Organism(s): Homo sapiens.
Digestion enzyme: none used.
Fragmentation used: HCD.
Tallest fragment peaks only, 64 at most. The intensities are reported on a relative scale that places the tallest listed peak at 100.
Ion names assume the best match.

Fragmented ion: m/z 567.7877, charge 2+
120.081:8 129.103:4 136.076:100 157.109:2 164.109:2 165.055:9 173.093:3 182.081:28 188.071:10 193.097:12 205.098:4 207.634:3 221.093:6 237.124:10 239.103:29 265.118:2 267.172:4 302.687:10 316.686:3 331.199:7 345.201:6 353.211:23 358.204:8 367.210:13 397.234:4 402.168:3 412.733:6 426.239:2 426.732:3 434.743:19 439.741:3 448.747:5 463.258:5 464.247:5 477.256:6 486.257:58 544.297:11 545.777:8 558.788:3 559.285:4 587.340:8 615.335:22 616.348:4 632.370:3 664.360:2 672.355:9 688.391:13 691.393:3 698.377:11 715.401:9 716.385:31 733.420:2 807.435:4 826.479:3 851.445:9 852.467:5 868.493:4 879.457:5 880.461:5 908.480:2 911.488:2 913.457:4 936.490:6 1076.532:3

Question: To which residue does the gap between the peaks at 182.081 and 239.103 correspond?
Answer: gap=57.022; residue=glycine (G); residue mass=57.021

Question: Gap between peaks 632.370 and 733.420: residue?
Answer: Here the gap is 101.050, a match for threonine (T) with its residue mass of 101.048.

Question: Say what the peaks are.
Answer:
- immonium F, 120.081
- immonium Y, 136.076
- internal-AT, 173.093
- y(1), 182.081
- y(2)-H2O, 221.093
- internal-TY-CO, 237.124
- y(2), 239.103
- internal-TY, 265.118
- b(5)^2+, 316.686
- b(6)-H2O^2+, 358.204
- b(6)^2+, 367.210
- b(3)-NH3, 397.234
- y(3), 402.168
- b(7)-H2O^2+, 439.741
- b(7)^2+, 448.747
- b(8)^2+, 477.256
- b(4)-NH3, 544.297
- p-H2O^2+, 558.788
- p-NH3^2+, 559.285
- b(5)-NH3, 615.335
- b(5), 632.370
- b(6)-H2O, 715.401
- b(6)-NH3, 716.385
- b(6), 733.420
- b(7)-NH3, 879.457
- b(7)-NH3 13C, 880.461
- b(8)-NH3, 936.490

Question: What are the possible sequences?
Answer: RRTFATYGY
Estimated probability: 98%
Also possible: none

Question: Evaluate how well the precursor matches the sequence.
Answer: Since the calculated m/z is 567.7882, the error works out to -0.8 ppm.